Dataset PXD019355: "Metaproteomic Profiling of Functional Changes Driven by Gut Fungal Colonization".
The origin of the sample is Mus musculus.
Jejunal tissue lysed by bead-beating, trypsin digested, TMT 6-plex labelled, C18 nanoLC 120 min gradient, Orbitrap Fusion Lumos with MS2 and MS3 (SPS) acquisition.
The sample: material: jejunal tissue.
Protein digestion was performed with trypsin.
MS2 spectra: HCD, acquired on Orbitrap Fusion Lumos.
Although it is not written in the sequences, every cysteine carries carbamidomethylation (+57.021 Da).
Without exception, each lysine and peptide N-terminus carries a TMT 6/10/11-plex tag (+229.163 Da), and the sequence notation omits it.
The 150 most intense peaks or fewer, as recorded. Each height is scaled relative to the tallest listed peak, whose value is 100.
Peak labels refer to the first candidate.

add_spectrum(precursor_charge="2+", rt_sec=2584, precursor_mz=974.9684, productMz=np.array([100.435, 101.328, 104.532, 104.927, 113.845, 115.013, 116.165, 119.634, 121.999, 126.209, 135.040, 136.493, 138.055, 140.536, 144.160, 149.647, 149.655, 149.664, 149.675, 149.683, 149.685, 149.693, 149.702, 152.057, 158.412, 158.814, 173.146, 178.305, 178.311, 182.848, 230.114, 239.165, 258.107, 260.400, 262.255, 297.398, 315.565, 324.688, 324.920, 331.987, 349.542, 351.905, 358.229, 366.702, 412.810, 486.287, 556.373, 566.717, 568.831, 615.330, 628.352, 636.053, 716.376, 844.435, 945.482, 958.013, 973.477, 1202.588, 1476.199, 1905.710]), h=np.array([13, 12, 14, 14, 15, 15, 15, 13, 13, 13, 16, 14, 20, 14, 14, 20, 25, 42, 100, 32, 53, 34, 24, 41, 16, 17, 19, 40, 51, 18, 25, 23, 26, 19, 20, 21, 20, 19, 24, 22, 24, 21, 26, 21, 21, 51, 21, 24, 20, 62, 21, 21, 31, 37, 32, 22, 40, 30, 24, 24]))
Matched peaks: 358.229 is b_1, 486.287 is b_2, 615.330 is b_3, 716.376 is b_4, 844.435 is b_5, 1202.588 is b_8
Likeliest peptide: QQETQETQETQELQ
P(correct): 50%
Not ruled out: none found
Neutral mass: 1947.922 Da